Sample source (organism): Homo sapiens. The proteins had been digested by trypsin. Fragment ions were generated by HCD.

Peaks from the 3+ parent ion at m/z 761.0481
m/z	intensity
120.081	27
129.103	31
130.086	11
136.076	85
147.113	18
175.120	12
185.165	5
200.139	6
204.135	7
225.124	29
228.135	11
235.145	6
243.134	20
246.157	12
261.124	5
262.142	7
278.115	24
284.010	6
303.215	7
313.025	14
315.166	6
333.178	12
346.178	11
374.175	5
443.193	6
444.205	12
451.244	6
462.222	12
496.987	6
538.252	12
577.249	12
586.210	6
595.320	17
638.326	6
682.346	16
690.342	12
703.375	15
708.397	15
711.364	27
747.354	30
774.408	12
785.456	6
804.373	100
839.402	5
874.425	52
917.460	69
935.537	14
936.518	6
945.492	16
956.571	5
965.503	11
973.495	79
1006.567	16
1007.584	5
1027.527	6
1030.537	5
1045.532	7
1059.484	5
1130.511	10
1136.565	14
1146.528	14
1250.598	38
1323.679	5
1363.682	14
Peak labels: y1 = 147.113; y2 = 204.135; y3 = 333.178; y4 = 462.222; y5 = 577.249; y6 = 690.342; y7 = 747.354; y7 2+ = 374.175; y8 = 804.373; y9 = 917.460; y10 = 1030.537; b3 = 451.244; b5 = 711.364; b6 = 874.425; b7 = 973.495; b8 = 1136.565; b9 = 1250.598; b10 = 1363.682; b10 2+ = 682.346; y1-H2O = 129.103; y1-NH3 = 130.086; y3-H2O = 315.166; y4-H2O = 444.205; internal NI-CO = 200.139; internal NI = 228.135; internal PY = 261.124; internal YN = 278.115; immonium F = 120.081; immonium Y = 136.076
Top hit: RFFPYYVYNIIGGLDEEGK picked at isotope +1 - 90%
Formula: C109H154N24O30
Theoretical neutral mass: 2279.1263 Da
Share of listed intensity explained: 68%
Bonds covered: 15 of 18
Precursor neutral mass: 2280.122 Da (M+1 peak)